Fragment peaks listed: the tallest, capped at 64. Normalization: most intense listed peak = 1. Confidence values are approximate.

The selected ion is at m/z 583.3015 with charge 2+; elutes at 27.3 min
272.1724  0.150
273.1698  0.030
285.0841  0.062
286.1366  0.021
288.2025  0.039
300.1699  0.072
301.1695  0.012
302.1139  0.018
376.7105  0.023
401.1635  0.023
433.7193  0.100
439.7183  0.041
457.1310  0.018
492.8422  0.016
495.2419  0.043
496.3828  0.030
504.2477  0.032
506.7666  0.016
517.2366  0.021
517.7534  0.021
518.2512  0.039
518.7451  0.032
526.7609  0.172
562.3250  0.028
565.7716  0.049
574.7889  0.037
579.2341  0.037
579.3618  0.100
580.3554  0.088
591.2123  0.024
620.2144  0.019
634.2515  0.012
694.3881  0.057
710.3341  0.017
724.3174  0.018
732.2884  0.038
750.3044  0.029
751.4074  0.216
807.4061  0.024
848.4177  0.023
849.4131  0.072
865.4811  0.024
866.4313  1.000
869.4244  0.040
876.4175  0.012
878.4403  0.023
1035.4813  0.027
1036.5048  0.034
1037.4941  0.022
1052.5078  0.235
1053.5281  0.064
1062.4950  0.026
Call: LWDGDYKLR, confident, 99%
Elemental formula: C54H80N14O15
Monoisotopic mass: 1164.5928 Da
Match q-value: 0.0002
From protein: Minor tail protein (25, Q9B096)
Residues: 40-48
Species: Mycobacterium phage
Residues whose order the peaks leave open: L8-R9
Identified fragments: 272.1724 = a2+, 288.2025 = y2+, 300.1699 = b2+, 302.1139 = internal WD, 433.7193 = y7++, 517.7534 = y8-H2O++, 518.2512 = y8-NH3++, 526.7609 = y8++, 562.3250 = y4-NH3+, 574.7889 = precursor-NH3++, 579.3618 = y4+, 694.3881 = y5+, 732.2884 = b6-H2O+, 750.3044 = b6+, 751.4074 = y6+, 848.4177 = y7-H2O+, 849.4131 = y7-NH3+, 866.4313 = y7+, 1035.4813 = y8-NH3+, 1052.5078 = y8+

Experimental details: The material is from Mycobacterium phage Bxb1. Recorded for this sample: material: purified phage particles; extract: SDS lysate, S-trap tryptic digest. Proteins were proteolysed with trypsin. These spectra were measured on timsTOF Pro 2.